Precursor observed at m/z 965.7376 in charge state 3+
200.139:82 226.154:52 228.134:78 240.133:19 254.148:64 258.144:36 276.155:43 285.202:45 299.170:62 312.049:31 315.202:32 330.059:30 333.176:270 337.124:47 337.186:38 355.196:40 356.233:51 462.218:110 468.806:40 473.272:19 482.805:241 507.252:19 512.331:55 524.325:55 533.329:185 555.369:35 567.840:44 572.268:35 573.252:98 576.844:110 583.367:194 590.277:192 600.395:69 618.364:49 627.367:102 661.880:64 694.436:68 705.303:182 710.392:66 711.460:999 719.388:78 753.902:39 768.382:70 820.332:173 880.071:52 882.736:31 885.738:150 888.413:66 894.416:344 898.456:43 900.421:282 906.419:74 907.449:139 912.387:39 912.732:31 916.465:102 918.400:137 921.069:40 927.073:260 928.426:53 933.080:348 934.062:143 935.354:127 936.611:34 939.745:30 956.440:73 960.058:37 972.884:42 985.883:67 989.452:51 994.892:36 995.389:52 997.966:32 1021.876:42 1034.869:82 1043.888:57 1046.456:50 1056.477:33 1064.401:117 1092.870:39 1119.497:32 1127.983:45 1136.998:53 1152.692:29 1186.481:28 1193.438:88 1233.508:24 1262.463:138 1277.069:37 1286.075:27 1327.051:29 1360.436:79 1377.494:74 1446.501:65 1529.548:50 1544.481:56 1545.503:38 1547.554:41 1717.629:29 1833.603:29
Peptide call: RKNLAKPGVTSTS[+79.9663]DS[+79.9663]EEDDDQEGEK
Match confidence: possible, 60%
Runners-up: RKNLAKPGVTST[+79.9663]SDS[+79.9663]EEDDDQEGEK (unlikely, 15%); RKNLAKPGVTS[+79.9663]TSDS[+79.9663]EEDDDQEGEK (unlikely, 15%); RKNLAKPGVT[+79.9663]STSDS[+79.9663]EEDDDQEGEK (unlikely, 5%)
Source protein: PC4 and SFRS1-interacting protein (Psip1, Q812D1)
Location: 260-284
Species: Rattus norvegicus
Assignments, taking the likeliest candidate: 200.139 is internal AK; 226.154 is internal KP; 228.134 is internal NL; 254.148 is internal PGV; 258.144 is y2-18; 276.155 is y2; 285.202 is b2; 299.170 is internal NLA; 333.176 is y3; 355.196 is internal PGVT; 356.233 is b6(2+); 462.218 is y4; 482.805 is b9(2+); 512.331 is b4; 524.325 is b10-18(2+); 533.329 is b10(2+); 555.369 is a5; 567.840 is b11-18(2+); 572.268 is y5-18; 573.252 is y5-17; 576.844 is b11(2+); 583.367 is b5; 590.277 is y5; 618.364 is b12-18(2+); 627.367 is b12(2+); 661.880 is b13-98(2+); 694.436 is b6-17; 705.303 is y6; 711.460 is b6; 719.388 is b14-98(2+); 768.382 is b14(2+); 820.332 is y7; 933.080 is prec-98(3+); 935.354 is y8; 960.058 is prec-17(3+); 989.452 is b18-98(2+); 1043.888 is y19-98(2+); 1064.401 is y9; 1092.870 is y19(2+); 1152.692 is b11; 1193.438 is y10; 1262.463 is y11-98; 1360.436 is y11; 1377.494 is y12-98; 1544.481 is y13-98; 1833.603 is y16-98

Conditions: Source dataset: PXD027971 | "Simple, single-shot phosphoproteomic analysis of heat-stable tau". Species in the dataset: Macaca mulatta and Rattus norvegicus. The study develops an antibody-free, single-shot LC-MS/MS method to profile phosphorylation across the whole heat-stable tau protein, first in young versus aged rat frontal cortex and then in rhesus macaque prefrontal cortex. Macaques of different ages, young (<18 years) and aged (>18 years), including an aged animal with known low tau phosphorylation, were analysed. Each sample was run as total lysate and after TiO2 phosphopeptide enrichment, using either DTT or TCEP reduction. The enzyme used for digestion was trypsin. Recorded on Q Exactive.